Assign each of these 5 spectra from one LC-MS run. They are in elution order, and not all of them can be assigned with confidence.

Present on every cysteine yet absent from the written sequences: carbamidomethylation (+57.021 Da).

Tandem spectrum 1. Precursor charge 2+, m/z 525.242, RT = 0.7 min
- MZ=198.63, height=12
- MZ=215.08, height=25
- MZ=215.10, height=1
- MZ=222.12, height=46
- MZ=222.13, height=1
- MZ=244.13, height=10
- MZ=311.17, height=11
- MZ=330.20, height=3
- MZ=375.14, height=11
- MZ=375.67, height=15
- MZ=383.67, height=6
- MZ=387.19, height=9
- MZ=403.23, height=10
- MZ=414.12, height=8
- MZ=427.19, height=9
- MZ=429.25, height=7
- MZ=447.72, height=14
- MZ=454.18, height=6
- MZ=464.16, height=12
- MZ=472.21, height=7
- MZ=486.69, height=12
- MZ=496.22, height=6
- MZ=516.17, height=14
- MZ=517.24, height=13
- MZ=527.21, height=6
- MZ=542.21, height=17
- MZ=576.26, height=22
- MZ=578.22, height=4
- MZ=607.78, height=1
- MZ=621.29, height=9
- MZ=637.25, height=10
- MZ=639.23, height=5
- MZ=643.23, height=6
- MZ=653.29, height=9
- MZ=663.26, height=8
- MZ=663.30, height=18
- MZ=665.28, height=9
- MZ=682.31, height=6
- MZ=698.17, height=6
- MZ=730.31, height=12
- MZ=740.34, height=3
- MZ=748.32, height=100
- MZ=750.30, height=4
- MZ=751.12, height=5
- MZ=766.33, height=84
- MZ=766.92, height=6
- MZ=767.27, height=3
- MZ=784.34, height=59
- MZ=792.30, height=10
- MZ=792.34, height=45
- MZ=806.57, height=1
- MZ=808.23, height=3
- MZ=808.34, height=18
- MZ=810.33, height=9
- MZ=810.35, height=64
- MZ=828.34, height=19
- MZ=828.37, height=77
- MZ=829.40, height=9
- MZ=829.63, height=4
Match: EIGSSGEENK
ID confidence: about even
Runners-up: nothing close
Labelled peaks:
m/z 576.26: y(5)
m/z 663.30: y(6)
m/z 375.67: y(7)++
m/z 244.13: y(2)-NH3
m/z 387.19: b(4)

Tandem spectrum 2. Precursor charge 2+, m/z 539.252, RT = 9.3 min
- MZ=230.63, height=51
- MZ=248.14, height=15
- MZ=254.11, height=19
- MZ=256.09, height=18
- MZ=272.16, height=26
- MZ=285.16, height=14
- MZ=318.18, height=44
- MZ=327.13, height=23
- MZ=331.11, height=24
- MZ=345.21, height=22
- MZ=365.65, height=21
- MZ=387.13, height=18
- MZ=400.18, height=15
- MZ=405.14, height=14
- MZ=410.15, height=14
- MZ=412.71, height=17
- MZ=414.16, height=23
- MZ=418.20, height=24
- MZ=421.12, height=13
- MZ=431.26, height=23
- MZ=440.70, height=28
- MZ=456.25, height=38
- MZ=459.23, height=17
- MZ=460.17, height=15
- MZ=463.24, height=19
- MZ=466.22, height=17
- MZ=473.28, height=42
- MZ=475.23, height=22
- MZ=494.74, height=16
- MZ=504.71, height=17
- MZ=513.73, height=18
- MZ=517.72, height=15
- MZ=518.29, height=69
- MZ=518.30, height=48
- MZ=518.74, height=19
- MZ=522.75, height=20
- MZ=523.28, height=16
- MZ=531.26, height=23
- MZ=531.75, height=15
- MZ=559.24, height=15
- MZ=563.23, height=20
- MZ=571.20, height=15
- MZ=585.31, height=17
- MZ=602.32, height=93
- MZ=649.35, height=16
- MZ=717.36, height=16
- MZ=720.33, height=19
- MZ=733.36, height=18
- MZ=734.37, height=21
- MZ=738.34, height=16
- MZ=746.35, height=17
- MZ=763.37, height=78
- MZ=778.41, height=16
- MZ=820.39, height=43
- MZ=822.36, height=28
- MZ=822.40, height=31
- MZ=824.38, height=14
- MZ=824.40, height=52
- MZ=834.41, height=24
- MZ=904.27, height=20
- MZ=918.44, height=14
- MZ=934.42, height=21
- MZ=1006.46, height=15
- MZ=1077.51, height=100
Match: AGESMEQGLR
ID confidence: highly likely
Runners-up: nothing close
Protein match: Uracil phosphoribosyltransferase (FUR1, P18562); Protein positions: 86-95; Species: Saccharomyces cerevisiae; Order taken from the database: Q7-R10
Labelled peaks:
m/z 602.32: y(5)
m/z 820.39: y(7)
m/z 473.28: y(4)
m/z 327.13: b(4)-H2O
m/z 475.23: y(8)++
m/z 733.36: y(6)
m/z 585.31: y(5)-NH3
m/z 466.22: y(8)-H2O++
m/z 494.74: y(9)-H2O++
m/z 1006.46: y(9)

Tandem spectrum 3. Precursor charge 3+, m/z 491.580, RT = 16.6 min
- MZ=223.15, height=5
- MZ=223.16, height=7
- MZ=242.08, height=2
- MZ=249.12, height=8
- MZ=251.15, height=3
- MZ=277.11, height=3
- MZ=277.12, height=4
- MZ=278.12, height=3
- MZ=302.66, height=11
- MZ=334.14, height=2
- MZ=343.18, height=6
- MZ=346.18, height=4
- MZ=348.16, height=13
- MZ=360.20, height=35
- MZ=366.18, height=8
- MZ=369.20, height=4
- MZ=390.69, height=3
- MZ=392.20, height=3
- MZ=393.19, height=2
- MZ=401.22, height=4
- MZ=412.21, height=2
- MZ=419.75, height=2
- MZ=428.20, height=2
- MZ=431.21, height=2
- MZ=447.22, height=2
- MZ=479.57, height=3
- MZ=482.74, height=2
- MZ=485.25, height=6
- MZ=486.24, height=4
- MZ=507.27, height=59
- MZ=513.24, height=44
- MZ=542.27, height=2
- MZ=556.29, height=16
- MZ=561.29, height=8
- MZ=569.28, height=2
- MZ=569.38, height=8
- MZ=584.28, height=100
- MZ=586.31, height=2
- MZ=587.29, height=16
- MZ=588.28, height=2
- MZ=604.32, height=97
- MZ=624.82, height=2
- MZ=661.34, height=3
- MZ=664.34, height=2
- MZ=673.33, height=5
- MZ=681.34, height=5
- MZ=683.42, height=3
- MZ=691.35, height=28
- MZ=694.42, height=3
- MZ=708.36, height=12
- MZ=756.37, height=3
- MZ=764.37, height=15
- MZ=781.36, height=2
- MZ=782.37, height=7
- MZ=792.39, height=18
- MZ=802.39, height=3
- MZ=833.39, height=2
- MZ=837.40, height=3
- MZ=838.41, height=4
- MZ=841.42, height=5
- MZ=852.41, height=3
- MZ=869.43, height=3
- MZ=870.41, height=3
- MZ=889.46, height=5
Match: not identified

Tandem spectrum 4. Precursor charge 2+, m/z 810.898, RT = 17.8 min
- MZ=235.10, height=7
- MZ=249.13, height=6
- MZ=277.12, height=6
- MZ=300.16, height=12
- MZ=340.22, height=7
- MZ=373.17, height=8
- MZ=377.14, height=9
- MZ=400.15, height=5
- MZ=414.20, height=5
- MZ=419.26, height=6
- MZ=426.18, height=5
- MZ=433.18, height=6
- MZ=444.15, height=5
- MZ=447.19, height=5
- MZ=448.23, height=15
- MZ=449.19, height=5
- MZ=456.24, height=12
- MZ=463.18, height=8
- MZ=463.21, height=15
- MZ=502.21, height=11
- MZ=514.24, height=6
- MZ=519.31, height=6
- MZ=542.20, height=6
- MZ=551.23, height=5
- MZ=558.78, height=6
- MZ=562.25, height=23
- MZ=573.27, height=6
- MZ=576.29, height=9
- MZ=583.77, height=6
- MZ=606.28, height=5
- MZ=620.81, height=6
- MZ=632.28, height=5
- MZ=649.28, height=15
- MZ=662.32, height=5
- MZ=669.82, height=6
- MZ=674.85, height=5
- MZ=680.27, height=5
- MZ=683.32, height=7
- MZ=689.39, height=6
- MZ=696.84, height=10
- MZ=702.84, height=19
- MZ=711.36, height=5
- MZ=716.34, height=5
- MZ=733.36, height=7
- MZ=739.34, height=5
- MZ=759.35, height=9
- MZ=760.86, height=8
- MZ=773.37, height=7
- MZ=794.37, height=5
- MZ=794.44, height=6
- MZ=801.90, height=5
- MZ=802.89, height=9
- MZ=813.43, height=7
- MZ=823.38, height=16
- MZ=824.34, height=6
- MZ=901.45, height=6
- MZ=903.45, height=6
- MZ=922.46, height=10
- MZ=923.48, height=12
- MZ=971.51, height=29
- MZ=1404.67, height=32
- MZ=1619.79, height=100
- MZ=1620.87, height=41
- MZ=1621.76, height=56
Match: VAEFDSPGQLLSDNK with an M+1 precursor
ID confidence: highly likely
Runners-up: nothing close
Order taken from the database: A2-E3, F4-D5, P7-Q9, S12-K15
Labelled peaks:
m/z 1619.79: p
m/z 971.51: y(9)
m/z 562.25: b(5)
m/z 649.28: b(6)
m/z 463.21: y(4)
m/z 300.16: b(3)
m/z 576.29: y(5)
m/z 760.86: y(14)++
m/z 689.39: y(6)
m/z 716.34: y(13)-H2O++

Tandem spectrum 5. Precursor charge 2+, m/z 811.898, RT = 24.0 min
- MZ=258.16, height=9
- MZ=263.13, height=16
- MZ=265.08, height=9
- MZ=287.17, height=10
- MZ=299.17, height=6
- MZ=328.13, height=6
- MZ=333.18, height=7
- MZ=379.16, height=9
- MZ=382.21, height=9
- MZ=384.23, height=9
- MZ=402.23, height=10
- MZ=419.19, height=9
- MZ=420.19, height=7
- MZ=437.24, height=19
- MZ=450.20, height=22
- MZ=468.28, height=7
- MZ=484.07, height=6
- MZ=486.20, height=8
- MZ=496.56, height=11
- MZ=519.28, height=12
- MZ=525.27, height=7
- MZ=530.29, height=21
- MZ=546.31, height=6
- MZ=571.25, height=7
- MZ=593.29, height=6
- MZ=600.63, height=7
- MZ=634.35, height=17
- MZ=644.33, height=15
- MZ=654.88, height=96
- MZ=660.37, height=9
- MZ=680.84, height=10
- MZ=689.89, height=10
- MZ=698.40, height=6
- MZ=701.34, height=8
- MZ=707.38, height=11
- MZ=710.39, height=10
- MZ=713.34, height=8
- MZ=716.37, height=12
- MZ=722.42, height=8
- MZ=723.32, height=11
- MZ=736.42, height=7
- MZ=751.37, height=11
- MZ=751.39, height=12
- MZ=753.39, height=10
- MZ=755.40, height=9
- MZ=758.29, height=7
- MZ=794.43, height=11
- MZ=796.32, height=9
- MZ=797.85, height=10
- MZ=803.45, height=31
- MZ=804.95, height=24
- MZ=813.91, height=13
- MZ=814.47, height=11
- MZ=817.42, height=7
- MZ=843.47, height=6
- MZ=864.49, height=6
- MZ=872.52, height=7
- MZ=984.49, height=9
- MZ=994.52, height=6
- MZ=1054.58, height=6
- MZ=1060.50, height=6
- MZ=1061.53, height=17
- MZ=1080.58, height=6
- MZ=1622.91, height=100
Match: TYNALCPLDWIEK
ID confidence: about even
Runners-up: nothing close
Labelled peaks:
m/z 450.20: b(4)
m/z 723.32: b(6)
m/z 379.16: b(3)
m/z 1060.50: y(8)

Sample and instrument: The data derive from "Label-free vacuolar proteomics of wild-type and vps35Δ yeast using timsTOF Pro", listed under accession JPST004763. Taxon: Saccharomyces cerevisiae. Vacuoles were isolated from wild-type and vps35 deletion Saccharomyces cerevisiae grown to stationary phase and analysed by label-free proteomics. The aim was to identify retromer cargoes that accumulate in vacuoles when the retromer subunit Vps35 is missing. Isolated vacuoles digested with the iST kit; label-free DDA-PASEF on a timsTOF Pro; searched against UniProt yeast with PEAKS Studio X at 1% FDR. Recorded for this sample: strain: BY4741; material: isolated vacuoles; genotype: vps35 deletion; time: stationary phase. Proteins were digested with trypsin. Spectrometer: timsTOF Pro.